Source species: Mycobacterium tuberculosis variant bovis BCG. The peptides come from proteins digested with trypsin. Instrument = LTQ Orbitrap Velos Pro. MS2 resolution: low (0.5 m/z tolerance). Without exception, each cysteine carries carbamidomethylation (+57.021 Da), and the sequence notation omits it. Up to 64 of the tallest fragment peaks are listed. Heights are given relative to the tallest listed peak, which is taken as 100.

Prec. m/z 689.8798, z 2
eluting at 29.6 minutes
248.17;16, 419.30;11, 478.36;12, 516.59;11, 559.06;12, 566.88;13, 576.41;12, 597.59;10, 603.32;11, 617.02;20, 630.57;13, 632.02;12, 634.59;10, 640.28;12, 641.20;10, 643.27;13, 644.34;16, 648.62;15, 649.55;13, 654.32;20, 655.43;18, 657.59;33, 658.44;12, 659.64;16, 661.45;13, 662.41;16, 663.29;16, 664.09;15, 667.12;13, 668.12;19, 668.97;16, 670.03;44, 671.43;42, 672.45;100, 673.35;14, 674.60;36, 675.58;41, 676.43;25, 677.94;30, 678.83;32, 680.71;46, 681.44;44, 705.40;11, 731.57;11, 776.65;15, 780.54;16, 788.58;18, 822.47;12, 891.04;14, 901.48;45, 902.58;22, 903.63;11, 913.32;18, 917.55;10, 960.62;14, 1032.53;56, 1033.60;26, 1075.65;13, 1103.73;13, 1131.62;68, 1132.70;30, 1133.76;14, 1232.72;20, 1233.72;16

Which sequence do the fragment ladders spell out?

The precursor, m/z 689.8798 with charge state 2+, has neutral mass 1377.745 Da.

For the y series, read from the C-terminus and start from water plus a proton (19.018):
y2 248.17: +229.15 = a gap, perhaps D + N, or K/Q + T
y4 478.36: +230.19 = a gap, perhaps D + D, or E + T, or M + V
y 705.40: +227.04 = a gap, perhaps A + R, or K/Q + V, or L/I + N
y 960.62: +255.22 = a gap, perhaps R + V
y 1075.65: +115.03 = D
Last y ion to whole peptide (MH+): 303.10 = a gap, perhaps F + R, or M(+15.99) + R

b series, N-terminal end first, starting from the mass of a proton (1.007):
b 419.30: +418.29 = a gap (residues unknown)
b 603.32: +184.02 = a gap, perhaps A + L/I, or P + S
b 674.60: +71.28 = A
b 731.57: +56.97 = G
b 788.58: +57.01 = G
b 901.48: +112.90 = L/I
b 1032.53: +131.05 = M
b 1131.62: +99.09 = V
b 1232.72: +101.10 = T
Subtracting water and the last b ion from MH+: 128.02 = K/Q

Putting the steps together: <303.10>D<184.02>AGGLMVT(K/Q). This is not a full sequence. Any L could be I.

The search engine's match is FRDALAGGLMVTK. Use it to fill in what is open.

303.10 Da is FR, whose residues add up to 303.170.
184.02 Da is AL, whose residues add up to 184.121.
The peptide's calculated mass is 1377.744 Da.

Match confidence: almost certain
Peak assignments:
- 1131.62: b11
- 1032.53: b10
- 680.71: prec-H2O^2+
- 901.48: b9
- 674.60: b6
- 1132.70: b11 M+1
- 1033.60: b10 M+1
- 902.58: b9 M+1
- 1232.72: b12
- 788.58: b8
- 248.17: y2
- 1233.72: b12 M+1
- 960.62: y10
- 1075.65: y11
- 478.36: y4
- 419.30: b3
- 705.40: y7
- 603.32: b5
- 731.57: b7